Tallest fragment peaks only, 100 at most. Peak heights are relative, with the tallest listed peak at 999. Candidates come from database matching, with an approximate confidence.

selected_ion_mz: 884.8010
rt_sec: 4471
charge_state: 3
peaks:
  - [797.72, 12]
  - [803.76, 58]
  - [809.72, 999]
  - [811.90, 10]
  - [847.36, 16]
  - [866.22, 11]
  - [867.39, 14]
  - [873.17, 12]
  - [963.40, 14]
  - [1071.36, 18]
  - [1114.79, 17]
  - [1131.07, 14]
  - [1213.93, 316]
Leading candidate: ILPTSSEFSDYEILENGDLLIKR
Reliability: 0.60
Competing matches: anything else 0.40
Marked peaks: 1213.93: y21++, 809.72: y21+++

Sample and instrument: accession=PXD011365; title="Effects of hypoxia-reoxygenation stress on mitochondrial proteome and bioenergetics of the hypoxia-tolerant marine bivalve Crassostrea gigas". The specimen is from Magallana gigas. Recorded for this sample: material: gill mitochondria. The peptides result from digestion with trypsin. Peptide fragmentation: CID. Fragment tolerance: 0.5 m/z.